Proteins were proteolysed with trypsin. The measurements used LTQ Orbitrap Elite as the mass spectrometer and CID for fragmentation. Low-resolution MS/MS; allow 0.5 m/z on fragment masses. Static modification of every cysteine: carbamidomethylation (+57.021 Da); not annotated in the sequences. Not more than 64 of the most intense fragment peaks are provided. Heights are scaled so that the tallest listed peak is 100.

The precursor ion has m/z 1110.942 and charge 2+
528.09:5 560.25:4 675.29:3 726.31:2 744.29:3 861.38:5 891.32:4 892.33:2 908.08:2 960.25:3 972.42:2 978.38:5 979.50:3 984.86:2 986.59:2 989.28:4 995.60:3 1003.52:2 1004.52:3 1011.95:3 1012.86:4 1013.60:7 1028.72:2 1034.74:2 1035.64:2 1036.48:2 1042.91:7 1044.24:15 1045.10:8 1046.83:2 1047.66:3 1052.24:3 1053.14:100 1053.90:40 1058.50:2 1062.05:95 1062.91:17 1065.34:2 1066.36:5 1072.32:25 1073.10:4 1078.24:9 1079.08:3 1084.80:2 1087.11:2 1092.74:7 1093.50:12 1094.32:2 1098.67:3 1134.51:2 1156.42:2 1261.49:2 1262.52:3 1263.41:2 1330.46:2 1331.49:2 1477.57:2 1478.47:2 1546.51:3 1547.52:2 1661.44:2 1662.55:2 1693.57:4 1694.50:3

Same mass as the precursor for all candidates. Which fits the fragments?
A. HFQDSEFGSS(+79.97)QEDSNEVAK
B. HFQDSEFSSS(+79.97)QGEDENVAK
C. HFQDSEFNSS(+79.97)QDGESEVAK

B

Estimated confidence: fairly high, 95%
Explained peaks: 528.09 b4, 560.25 y5, 675.29 y6, 744.29 b6, 861.38 y8, 891.32 b7, 892.33 b7 isotope, 960.25 b8-H2O, 978.38 b8, 979.50 b8 isotope, 1058.50 y10-H3PO4, 1062.05 precursor-H3PO4++, 1065.34 b9, 1134.51 b10-H3PO4, 1156.42 y10, 1262.52 b11-H3PO4, 1263.41 b11-H3PO4 isotope, 1546.51 b13, 1547.52 b13 isotope, 1693.57 y15, 1694.50 y15 isotope